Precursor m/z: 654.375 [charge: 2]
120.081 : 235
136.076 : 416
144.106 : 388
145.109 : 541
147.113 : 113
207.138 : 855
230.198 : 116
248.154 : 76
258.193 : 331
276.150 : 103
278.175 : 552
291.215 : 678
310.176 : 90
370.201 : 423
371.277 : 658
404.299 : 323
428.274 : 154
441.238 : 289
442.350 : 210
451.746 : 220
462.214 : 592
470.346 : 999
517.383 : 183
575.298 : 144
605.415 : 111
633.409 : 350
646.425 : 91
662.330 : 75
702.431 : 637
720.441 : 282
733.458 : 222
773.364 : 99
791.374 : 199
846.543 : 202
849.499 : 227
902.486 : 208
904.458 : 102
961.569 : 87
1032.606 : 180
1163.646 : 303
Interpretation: [iTRAQ4plex]-MADLSELLK[iTRAQ4plex]
Conf.: secure, 99%
Matched intensity: 32%; Cleavages seen: 8 of 8; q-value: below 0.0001; Taxon: Mus musculus; Neutral mass: 1306.735 Da
Identified fragments:
291.215	y1
404.299	y2
517.383	y3
646.425	y4
733.458	y5
846.543	y6
961.569	y7
1032.606	y8
276.150	b1
462.214	b3
575.298	b4
662.330	b5
791.374	b6
904.458	b7
773.364	b6-H2O
248.154	a1
145.109	cleaved tag

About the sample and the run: The analysed material came from Mus musculus. Conditions of this sample: material: sperm; itraq mix: Cmtm4 knockout and wild type. The peptides result from digestion with trypsin. The instrument used was Q Exactive.